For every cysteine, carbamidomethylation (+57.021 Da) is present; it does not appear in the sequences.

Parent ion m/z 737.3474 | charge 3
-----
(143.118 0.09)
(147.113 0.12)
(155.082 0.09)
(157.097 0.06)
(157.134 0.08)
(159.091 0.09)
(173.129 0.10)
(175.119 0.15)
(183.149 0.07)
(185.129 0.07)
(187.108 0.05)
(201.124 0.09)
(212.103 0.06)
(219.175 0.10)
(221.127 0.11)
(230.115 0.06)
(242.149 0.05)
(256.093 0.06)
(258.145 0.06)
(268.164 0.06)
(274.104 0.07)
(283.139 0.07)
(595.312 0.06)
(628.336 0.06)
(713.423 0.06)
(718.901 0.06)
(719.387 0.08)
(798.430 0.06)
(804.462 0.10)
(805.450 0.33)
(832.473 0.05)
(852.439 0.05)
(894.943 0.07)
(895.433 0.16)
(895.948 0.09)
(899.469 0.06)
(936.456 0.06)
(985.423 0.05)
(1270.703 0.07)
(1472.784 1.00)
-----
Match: GDTFSCMVGHEALPLAFTQ(+0.98)K
Reliability: 85%
Modifications: deamidation on Q19 | Elemental formula: C97H148N24O31S2 | Precursor mass error: +0.9 ppm | Share of listed intensity explained: 22% | Cleavages seen: 6 of 19 | Taxon: Homo sapiens | Measured neutral mass: 2209.020 Da
Explained peaks: y1 147.11, b3-H2O 256.09, y2-H2O 258.15, b3 274.10, y5 595.31, y11++ 628.34, y7 805.45, y16++ 895.43

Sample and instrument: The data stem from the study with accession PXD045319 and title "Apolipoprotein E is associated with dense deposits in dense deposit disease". Origin (species): Homo sapiens. Sample details: material: laser-microdissected glomeruli (FFPE kidney biopsy); clinical group: C3 glomerulonephritis. Enzymatic digestion was performed using trypsin.